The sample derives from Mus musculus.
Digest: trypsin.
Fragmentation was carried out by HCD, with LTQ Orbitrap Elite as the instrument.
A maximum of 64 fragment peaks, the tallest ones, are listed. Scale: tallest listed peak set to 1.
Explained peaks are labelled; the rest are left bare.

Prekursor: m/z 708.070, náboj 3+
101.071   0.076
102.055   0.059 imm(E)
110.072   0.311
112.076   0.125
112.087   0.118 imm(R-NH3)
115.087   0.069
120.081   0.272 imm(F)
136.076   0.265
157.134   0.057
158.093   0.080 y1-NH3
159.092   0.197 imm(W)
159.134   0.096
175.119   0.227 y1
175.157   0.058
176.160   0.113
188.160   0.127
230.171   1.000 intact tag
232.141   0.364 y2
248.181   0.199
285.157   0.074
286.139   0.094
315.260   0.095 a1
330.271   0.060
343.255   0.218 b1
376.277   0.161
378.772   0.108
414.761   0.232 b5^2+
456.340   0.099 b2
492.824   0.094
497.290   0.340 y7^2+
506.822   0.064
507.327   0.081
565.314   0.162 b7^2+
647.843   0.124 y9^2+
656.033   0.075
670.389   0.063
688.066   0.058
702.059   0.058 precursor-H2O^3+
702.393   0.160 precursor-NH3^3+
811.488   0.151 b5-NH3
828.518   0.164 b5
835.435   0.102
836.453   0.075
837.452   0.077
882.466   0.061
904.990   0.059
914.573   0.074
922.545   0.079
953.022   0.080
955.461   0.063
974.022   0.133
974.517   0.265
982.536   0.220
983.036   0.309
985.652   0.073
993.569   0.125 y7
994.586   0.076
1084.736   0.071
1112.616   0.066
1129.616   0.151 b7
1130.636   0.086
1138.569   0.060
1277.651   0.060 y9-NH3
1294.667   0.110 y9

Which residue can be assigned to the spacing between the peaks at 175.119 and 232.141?
Gap 57.022: glycine (G), residue mass 57.021.

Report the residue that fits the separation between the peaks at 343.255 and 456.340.
Between the peaks lies a gap of 113.085, matching leucine or isoleucine (L/I), for which the residue mass is 113.084.

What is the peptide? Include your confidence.
(tmt)-IIRTDWDAGFK(tmt)EGR
Match confidence: 99%

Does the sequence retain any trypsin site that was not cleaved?
Number missed: 2, directly after R3 and K11.

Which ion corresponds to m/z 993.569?
The peak at m/z 993.569 is y7: the last 7 residues (AGFKEGR), charge 1+.